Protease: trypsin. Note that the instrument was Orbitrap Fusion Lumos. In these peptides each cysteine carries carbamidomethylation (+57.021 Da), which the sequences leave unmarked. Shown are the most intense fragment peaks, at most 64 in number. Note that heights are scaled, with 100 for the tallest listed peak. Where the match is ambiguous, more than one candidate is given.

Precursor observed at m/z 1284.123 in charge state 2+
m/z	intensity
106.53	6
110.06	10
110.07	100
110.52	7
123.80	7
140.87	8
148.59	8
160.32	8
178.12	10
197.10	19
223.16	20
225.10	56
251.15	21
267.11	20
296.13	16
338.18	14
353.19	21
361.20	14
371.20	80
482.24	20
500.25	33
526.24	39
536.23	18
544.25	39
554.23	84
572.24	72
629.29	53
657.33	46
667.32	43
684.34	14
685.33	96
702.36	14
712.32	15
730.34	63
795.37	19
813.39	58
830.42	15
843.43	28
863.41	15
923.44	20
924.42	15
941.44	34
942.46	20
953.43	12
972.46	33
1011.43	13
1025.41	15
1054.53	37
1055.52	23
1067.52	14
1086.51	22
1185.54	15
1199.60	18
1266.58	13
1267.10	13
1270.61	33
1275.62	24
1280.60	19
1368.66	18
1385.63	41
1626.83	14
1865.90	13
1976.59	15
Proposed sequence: EFASHLQQLQDALNELTEEHSK, 0.99
Modified residues: none
Observed mass: 2566.231 Da
Stretches of unproven order: E1-H5, H20-K22
Ion assignments: imm H (110.07) | internal SH-CO (197.10) | internal HL-CO (223.16) | internal SH (225.10) | internal HL (251.15) | internal EH (267.11) | internal ASH (296.13) | internal SHL (338.18) | y3-H2O (353.19) | y3 (371.20) | y4-H2O (482.24) | y4 (500.25) | a5 (544.25) | b5-H2O (554.23) | b5 (572.24) | y5 (629.29) | a6 (657.33) | b6-H2O (667.32) | b6 (685.33) | y6-H2O (712.32) | y6 (730.34) | b7-H2O (795.37) | b7 (813.39) | y7 (843.43) | b8-H2O (923.44) | b8-NH3 (924.42) | b8 (941.44) | y8 (972.46) | b9 (1054.53) | y9 (1086.51) | y10 (1199.60) | y11 (1270.61) | precursor-NH3^2 (1275.62) | b11-NH3 (1280.60) | b12 (1368.66) | y12 (1385.63) | y16-NH3 (1865.90)